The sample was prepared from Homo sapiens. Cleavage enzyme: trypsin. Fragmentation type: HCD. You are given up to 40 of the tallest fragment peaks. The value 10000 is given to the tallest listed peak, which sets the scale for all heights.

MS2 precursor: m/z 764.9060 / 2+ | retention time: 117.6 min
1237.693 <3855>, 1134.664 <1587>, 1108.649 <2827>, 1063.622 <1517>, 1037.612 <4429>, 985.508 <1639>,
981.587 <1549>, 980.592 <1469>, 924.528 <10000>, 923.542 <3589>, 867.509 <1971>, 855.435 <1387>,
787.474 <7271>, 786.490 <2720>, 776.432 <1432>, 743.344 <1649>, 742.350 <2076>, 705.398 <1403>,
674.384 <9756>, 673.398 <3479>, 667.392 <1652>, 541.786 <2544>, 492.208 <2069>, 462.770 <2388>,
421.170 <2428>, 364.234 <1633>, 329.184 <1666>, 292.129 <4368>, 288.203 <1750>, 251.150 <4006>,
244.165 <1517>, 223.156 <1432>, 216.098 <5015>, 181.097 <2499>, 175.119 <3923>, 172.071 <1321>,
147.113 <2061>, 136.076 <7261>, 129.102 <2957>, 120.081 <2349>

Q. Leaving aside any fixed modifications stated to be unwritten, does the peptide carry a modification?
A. Yes (deamidation on Q10).

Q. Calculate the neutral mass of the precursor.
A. In daltons, 1527.797, from (m/z − 1.00728) × 2.

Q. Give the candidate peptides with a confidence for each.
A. YQEALHLGSQ(+0.98)LLR
Confidence: near certain, 99%

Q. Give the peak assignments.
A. 136.076 [imm Y], 175.119 [y1], 223.156 [internal LH-CO], 251.150 [internal LH], 288.203 [y2], 292.129 [b2], 329.184 [y6-NH3^2], 364.234 [internal LHL], 421.170 [b3], 462.770 [y8^2], 492.208 [b4], 674.384 [y6], 742.350 [b6], 787.474 [y7], 855.435 [b7], 924.528 [y8], 1037.612 [y9], 1108.649 [y10], 1237.693 [y11]

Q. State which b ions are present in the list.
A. b2, b3, b4, b6 and b7.

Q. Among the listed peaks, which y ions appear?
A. y1, y2, y6, y7, y8, y9, y10 and y11.